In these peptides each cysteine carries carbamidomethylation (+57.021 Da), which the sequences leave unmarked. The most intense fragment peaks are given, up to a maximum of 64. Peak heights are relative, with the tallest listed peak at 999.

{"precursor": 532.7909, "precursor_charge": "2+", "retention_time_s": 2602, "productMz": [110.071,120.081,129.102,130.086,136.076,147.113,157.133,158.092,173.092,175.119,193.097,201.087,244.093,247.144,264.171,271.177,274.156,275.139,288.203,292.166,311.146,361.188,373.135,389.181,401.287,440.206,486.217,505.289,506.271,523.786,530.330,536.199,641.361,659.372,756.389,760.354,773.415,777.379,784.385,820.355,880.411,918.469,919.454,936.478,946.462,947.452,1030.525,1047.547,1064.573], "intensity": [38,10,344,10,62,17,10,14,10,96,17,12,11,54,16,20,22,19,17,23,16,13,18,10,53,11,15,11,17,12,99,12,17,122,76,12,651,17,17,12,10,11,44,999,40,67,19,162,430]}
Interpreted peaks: immonium Y = 136.076 | y1-17 = 158.092 | y1 = 175.119 | int NE = 244.093 | a2 = 264.171 | y2-17 = 271.177 | b2-18 = 274.156 | b2-17 = 275.139 | y2 = 288.203 | b2 = 292.166 | int NEE = 373.135 | b3-17 = 389.181 | y3 = 401.287 | int NEEL = 486.217 | precursor-18^2+ = 523.786 | y4 = 530.330 | int YNEE = 536.199 | y5-18 = 641.361 | y5 = 659.372 | y6-17 = 756.389 | b6-17 = 760.354 | y6 = 773.415 | b6 = 777.379 | y7-18 = 918.469 | y7-17 = 919.454 | y7 = 936.478 | precursor = 1064.573
Putative peptide: KYNEELLR (almost certain)
Modifications: none | Molecular formula: C47H77N13O15 | Calculated monoisotopic mass: 1063.5662 Da | Cleavages seen: 7 of 7 | Observed mass: 1063.567 Da | Order not fixed by the main ion series: none

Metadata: Digestion enzyme: trypsin. Data acquired on Orbitrap Exploris 480.